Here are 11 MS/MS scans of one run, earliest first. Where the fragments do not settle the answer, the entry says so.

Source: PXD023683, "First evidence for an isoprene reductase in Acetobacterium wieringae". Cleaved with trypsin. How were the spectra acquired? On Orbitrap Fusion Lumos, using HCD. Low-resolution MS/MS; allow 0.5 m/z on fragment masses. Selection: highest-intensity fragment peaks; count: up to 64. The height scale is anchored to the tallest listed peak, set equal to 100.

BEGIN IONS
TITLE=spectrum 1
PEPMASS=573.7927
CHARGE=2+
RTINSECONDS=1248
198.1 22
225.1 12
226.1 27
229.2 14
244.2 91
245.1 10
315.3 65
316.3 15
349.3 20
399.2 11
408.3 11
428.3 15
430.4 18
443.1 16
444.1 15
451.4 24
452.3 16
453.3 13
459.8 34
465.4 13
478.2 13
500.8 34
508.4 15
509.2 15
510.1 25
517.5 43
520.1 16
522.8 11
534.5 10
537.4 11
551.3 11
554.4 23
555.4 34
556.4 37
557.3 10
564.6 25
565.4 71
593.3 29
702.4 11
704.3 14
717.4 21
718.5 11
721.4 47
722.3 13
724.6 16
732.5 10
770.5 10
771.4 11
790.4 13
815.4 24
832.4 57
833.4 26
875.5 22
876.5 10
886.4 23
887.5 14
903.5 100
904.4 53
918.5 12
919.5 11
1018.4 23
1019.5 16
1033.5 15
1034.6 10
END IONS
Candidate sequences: no peptide assigned
Observed mass: 1145.571 Da

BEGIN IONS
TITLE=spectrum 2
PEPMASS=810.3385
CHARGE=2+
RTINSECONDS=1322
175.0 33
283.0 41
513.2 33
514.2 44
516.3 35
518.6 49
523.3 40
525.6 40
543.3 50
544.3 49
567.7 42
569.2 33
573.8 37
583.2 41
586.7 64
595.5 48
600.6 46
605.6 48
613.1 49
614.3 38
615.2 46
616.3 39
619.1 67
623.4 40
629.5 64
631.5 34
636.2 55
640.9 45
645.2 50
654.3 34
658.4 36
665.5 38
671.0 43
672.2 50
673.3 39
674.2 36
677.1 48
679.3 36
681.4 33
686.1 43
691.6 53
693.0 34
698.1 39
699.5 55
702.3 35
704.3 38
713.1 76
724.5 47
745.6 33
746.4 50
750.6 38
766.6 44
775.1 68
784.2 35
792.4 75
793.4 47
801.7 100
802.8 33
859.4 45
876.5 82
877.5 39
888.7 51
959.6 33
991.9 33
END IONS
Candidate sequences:
  ESFADGHGQTNGEDR, 50%
Observed mass: 1618.662 Da
Explained peaks:
y6 691.6
precursor-H2O++ 801.7
y8 876.5
y8 13C 877.5

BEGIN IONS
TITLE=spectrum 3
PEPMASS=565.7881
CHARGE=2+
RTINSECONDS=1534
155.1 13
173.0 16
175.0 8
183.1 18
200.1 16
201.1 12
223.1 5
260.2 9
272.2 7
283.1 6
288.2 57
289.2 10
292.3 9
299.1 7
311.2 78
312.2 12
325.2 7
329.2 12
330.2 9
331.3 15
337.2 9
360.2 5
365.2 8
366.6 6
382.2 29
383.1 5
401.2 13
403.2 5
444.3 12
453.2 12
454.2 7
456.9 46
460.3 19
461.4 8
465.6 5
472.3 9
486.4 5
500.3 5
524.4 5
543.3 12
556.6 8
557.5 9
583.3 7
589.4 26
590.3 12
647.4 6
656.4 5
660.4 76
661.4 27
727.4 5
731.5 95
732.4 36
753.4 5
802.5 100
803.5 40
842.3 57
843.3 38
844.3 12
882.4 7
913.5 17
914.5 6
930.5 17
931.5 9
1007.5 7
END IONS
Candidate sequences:
  EAQAAAEEALK, 99%
Elemental formula: C47H79N13O19
Calculated mass: 1129.5615 Da
Matched intensity: 62%
Bonds covered: 8 of 10
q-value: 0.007
Observed mass: 1129.562 Da
Explained peaks:
a2 173.0
b2-H2O 183.1
b2 201.1
y2 260.2
b3-H2O 311.2
b3 329.2
y3 331.3
b4-H2O 382.2
b5-H2O 453.2
y9-H2O++ 456.9
y4 460.3
b6-H2O 524.4
y5 589.4
y5 13C 590.3
y6 660.4
y6 13C 661.4
y7 731.5
y7 13C 732.4
y8 802.5
y8 13C 803.5
y9-NH3 913.5
y9-NH3 13C 914.5
y9 930.5
y9 13C 931.5

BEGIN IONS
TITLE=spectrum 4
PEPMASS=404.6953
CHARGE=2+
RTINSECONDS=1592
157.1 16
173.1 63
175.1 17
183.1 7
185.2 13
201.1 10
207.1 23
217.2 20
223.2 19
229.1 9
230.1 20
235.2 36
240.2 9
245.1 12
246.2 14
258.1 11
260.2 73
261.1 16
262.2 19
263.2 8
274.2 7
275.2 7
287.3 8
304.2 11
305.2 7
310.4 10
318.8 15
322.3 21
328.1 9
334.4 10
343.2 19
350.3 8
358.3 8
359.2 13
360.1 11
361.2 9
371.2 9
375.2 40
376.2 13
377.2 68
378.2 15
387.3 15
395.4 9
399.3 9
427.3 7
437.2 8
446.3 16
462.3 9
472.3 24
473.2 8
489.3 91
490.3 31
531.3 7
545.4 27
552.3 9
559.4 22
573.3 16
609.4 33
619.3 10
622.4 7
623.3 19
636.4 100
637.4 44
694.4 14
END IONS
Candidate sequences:
  GDFNDLK, 80%
Observed mass: 807.376 Da
Explained peaks:
b2 173.1
y4++ 245.1
y2 260.2
y5++ 318.8
y3 375.2
y3 13C 376.2
y4-NH3 472.3
y4-NH3 13C 473.2
y4 489.3
y4 13C 490.3
b5-H2O 531.3
y5-NH3 619.3
y5 636.4
y5 13C 637.4

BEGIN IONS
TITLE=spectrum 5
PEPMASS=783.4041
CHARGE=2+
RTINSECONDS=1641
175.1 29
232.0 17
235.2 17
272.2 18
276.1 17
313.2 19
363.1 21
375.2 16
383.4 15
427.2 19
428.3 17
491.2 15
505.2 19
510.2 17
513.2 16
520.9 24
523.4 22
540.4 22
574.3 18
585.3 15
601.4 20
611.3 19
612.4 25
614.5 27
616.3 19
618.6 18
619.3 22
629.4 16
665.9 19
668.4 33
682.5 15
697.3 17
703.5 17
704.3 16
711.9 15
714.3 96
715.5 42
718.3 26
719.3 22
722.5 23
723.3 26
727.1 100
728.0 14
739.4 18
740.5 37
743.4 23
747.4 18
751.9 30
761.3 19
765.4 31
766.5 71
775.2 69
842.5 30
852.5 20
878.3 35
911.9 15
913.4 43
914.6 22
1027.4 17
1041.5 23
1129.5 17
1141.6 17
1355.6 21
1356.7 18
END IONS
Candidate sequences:
  LPGGTNLAQPQQEGR, 90%
Elemental formula: C65H108N22O23
Calculated mass: 1564.7958 Da
Matched intensity: 34%
Bonds covered: 8 of 14
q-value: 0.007
Observed mass: 1564.794 Da
Explained peaks:
y1 175.1
y2 232.0
b6 540.4
y6-NH3 697.3
y6 714.3
y6 13C 715.5
y14++ 727.1
precursor-NH3++ 775.2
y7 842.5
b9 852.5
y8 913.4
y8 13C 914.6
y13 1355.6
y13 13C 1356.7

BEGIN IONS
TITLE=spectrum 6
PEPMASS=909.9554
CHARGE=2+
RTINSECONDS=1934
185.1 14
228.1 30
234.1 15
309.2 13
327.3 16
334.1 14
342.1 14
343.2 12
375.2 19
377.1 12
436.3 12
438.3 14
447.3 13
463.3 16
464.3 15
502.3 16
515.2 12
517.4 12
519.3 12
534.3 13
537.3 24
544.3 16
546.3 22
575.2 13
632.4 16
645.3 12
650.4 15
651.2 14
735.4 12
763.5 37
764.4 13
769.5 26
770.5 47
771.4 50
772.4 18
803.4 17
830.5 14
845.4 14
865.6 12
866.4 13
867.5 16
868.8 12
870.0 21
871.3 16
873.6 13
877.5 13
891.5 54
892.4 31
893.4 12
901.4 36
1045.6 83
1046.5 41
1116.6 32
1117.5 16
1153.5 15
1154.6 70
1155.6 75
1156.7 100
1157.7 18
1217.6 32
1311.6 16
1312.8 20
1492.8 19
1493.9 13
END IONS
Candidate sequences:
  QVVFQTAPMGEEGAAGVK, 50%
Observed mass: 1817.896 Da
Explained peaks:
b2 228.1
b3-H2O 309.2
b3 327.3
y6 502.3
precursor-H2O++ 901.4
y11 1045.6
y11 13C 1046.5
y12 1116.6
y12 13C 1117.5
y13 1217.6
y15 1492.8
y15 13C 1493.9

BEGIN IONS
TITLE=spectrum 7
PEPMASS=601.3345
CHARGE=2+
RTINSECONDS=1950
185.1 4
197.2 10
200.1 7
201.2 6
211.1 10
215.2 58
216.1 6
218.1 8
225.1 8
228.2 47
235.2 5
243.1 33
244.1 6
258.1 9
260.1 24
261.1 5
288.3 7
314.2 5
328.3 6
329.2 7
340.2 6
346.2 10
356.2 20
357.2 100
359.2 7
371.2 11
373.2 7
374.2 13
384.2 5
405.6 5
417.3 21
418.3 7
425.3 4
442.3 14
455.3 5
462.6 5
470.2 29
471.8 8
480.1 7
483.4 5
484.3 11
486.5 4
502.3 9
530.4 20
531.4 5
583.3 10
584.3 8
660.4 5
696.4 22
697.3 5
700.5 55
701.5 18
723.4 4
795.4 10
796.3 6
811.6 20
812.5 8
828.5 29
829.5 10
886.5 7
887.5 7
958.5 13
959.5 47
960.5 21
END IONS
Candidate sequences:
  EIMQVALAQAK, 95%
Elemental formula: C52H92N14O16S
Calculated mass: 1200.6536 Da
Matched intensity: 50%
Bonds covered: 6 of 10
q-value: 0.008
Observed mass: 1200.654 Da
Explained peaks:
y2-H2O 200.1
a2 215.2
y2 218.1
b2-H2O 225.1
b2 243.1
y3-H2O 328.3
y3-NH3 329.2
y3 or a3 346.2
b3-H2O 356.2
b3 374.2
y4 417.3
y4 13C 418.3
b4-H2O 484.3
b4 502.3
y5 530.4
y5 13C 531.4
b5-H2O 583.3
y7 700.5
y7 13C 701.5
y8-NH3 811.6
y8-NH3 13C 812.5
y8 828.5
y8 13C 829.5
y9 959.5
y9 13C 960.5

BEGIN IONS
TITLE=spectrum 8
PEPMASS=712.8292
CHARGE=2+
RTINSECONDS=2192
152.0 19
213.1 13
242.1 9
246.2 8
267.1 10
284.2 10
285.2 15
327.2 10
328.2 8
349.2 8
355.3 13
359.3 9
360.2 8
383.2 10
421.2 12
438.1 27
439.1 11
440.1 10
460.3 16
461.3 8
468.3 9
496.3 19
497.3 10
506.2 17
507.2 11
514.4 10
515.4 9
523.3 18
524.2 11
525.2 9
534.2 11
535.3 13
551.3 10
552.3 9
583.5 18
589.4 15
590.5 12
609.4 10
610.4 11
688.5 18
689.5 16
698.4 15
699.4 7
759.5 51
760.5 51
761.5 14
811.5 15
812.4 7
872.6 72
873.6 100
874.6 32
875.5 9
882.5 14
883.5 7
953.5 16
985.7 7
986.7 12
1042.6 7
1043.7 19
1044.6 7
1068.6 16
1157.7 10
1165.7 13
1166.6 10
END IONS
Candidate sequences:
  GSDPDAALYWMAK, 99%
Elemental formula: C64H93N15O20S
Calculated mass: 1423.6442 Da
Matched intensity: 16%
Bonds covered: 8 of 12
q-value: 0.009
Observed mass: 1423.644 Da
Explained peaks:
b3-H2O 242.1
y3 349.2
y4 535.3
y10++ 583.5
y5 698.4
y6 811.5
y6 13C 812.4
y7 882.5
y7 13C 883.5
y8 953.5
y9 1068.6
y10 1165.7
y10 13C 1166.6

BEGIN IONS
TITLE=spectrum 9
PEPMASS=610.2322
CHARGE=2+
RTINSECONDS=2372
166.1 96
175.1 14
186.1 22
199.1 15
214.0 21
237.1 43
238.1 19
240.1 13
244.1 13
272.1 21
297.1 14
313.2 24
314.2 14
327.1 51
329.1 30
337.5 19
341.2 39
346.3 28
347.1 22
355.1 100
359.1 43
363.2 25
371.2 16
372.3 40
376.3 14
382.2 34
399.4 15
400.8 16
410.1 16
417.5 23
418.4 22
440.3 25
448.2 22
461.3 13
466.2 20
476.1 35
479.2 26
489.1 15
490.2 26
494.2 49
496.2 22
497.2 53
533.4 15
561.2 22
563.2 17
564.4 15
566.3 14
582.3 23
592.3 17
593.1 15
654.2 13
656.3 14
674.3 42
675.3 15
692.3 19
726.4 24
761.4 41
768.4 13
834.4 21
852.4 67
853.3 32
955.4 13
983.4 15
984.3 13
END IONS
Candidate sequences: no confident match
Observed mass: 1218.450 Da

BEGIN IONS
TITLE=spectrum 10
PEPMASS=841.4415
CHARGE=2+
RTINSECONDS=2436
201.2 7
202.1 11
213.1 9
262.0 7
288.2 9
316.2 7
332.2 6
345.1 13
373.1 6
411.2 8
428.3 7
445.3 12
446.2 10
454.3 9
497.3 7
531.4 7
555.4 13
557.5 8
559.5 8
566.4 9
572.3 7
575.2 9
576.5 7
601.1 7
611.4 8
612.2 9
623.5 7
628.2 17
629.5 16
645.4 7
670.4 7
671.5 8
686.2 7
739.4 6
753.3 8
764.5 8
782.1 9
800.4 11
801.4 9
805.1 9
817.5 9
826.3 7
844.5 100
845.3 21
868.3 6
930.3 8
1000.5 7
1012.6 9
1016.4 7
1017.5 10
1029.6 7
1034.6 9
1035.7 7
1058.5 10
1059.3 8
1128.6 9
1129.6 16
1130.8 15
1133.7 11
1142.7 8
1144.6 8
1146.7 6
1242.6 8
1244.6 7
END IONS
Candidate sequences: none found
Observed mass: 1680.868 Da

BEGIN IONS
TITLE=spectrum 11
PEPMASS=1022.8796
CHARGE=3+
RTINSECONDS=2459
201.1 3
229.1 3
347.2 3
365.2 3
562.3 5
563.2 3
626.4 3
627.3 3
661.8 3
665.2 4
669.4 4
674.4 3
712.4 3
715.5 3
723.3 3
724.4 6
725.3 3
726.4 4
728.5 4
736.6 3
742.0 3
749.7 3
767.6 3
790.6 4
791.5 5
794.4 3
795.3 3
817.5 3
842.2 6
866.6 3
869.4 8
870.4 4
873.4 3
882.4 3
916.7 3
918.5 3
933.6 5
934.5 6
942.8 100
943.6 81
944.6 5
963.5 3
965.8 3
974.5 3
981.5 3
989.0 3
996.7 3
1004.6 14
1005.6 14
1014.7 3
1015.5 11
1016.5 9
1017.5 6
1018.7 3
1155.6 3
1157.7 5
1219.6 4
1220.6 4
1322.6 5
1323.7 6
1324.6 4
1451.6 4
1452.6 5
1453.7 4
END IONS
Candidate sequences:
  LSKQLAAVMPAHVIYPQVDSQPAGFSRR, 85%
Elemental formula: C137H220N40O38S
Calculated mass: 3065.6233 Da
Matched intensity: 28%
Bonds covered: 7 of 27
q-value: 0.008
Observed mass: 3065.617 Da
Explained peaks:
b2 201.1
b7 712.4
y7 790.6
y8 918.5
b9 942.8
y18++ 1014.7
y11 1219.6
y11 13C 1220.6